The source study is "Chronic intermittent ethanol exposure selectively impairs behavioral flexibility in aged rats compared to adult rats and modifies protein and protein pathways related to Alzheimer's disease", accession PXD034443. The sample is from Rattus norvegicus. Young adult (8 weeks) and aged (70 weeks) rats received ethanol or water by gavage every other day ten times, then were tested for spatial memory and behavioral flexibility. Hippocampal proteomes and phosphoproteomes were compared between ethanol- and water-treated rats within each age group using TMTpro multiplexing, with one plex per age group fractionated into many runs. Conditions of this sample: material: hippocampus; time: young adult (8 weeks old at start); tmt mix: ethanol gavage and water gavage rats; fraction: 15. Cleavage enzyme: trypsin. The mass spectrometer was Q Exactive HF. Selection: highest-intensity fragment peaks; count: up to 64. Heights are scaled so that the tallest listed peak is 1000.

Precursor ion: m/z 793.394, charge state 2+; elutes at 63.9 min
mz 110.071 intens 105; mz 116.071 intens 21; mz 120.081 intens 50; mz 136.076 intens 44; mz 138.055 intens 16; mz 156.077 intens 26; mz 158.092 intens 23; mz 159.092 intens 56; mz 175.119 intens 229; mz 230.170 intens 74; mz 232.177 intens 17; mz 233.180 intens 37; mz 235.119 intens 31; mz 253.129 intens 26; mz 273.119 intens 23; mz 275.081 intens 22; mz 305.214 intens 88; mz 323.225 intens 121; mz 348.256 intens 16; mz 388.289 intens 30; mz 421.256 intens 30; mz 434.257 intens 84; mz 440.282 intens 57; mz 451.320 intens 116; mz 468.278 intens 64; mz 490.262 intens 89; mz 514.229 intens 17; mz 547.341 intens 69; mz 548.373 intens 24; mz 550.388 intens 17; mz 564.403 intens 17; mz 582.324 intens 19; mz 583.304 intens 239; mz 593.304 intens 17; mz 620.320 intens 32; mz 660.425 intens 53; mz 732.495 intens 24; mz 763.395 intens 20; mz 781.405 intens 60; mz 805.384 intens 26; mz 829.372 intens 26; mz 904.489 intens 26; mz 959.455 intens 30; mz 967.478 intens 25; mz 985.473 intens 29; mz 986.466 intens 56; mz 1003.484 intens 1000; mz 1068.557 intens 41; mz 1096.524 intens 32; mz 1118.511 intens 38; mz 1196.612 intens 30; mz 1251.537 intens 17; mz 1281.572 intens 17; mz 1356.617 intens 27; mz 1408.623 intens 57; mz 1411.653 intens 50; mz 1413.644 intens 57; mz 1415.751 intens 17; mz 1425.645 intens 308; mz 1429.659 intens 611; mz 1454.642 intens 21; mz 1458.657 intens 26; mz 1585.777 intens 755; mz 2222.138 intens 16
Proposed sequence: [+304.2071]-YDPTWESLDR
Confidence in the match: confident
Modified residues: a TMTpro tag on the N-terminus
Backbone bonds with an ion: 6 of 9
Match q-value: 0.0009
Source protein: Plasma alpha-L-fucosidase (Fuca2, Q6AYS4)
Residues: 26-35
Neutral mass: 1584.773 Da
Stretches of unproven order: P3-T4, S7-D9
Annotation: {"y8": 1003.48, "precursor": 1585.78, "b2": 583.30, "y1": 175.12, "y4": 490.26, "cleaved tag": 305.21, "b1": 468.28, "b4": 781.41, "a1": 440.28, "y8-NH3": 986.47, "immonium W": 159.09, "immonium Y": 136.08, "y9": 1118.51, "b6": 1096.52, "y8-H2O": 985.47, "y6": 805.38, "b5": 967.48, "y1-NH3": 158.09, "y2-NH3": 273.12, "b4-H2O": 763.40, "internal PTWE": 514.23}